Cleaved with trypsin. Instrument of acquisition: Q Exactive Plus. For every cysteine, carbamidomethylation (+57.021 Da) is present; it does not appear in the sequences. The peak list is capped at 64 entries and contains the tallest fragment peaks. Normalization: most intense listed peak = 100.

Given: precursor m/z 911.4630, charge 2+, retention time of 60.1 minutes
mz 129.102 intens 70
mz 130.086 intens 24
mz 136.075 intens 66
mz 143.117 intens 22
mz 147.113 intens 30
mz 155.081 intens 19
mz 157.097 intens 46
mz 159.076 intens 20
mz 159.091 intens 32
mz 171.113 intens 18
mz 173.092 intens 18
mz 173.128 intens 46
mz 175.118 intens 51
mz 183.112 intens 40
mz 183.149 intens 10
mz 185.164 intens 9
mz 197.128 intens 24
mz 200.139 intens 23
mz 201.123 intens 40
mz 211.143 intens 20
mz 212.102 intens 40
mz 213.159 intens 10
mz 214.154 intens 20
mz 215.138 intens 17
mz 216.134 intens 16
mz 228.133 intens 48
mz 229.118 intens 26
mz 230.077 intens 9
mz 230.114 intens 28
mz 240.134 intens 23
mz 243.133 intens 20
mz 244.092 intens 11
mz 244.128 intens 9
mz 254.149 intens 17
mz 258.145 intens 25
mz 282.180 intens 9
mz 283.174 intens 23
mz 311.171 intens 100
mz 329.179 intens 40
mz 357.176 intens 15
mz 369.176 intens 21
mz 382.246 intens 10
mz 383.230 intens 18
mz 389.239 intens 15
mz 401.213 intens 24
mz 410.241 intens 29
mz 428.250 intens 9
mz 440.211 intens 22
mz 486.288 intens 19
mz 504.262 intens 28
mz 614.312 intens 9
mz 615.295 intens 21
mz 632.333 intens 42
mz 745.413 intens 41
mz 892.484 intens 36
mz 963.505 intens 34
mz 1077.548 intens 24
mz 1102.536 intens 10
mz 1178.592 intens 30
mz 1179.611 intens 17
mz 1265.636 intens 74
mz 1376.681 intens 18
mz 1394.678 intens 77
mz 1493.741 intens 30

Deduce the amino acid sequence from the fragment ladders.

Precursor m/z = 911.4630, charge = 2+, neutral mass = 1820.911 Da.

y ladder as read from the C-terminus, with water plus a proton (19.018) as the base:
y1 147.113: +128.095 = K
y3 389.239: +242.126 = a mass that would fit E + L/I, or K + N
y4 504.262: +115.023 = D
y5 632.333: +128.071 = Q
y6 745.413: +113.080 = L/I
y7 892.484: +147.071 = F
y8 963.505: +71.021 = A
y9 1077.548: +114.043 = N
y10 1178.592: +101.044 = T
y11 1265.636: +87.044 = S
y12 1394.678: +129.042 = E
y13 1493.741: +99.063 = V
What is left from the last y ion to MH+: 328.18 = a gap (residues unknown)

b ladder (N-terminus first), start = proton (1.007):
b ion 157.097: +156.090 = a mass that would fit R, or G + V
b ion 228.133: +71.036 = A
b ion 329.179: +101.046 = T
b ion 428.250: +99.071 = V

Partial sequence: [156.090 Da]ATVESTNAFLQD[242.126 Da]K. Mass does not tell L from I, so L stands for either.

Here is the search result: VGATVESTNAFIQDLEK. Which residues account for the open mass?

156.090: VG, 156.090 by calculation
242.126: LE, 242.127 by calculation
Total: 1820.916 Da calculated, 1820.911 Da from the precursor.

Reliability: 0.99
Fragment ions: 147.11 is y1 | 389.24 is y3 | 504.26 is y4 | 632.33 is y5 | 745.41 is y6 | 892.48 is y7 | 963.51 is y8 | 1077.55 is y9 | 1178.59 is y10 | 1265.64 is y11 | 1394.68 is y12 | 1493.74 is y13 | 157.10 is b2 | 228.13 is b3 | 329.18 is b4 | 428.25 is b5 | 130.09 is y1-NH3 | 258.15 is y2-H2O | 614.31 is y5-H2O | 615.30 is y5-NH3 | 1376.68 is y12-H2O | 311.17 is b4-H2O | 410.24 is b5-H2O | 129.10 is a2 | 200.14 is a3 | 155.08 is int. AT-H2O | 173.09 is int. AT | 173.13 is int. TV-CO | 183.11 is int. TV-H2O | 201.12 is int. TV | 212.10 is int. GAT-H2O | 215.14 is int. LE-CO | 229.12 is int. VE | 230.11 is int. GAT | 243.13 is int. LE | 244.09 is int. QD | 357.18 is int. IQD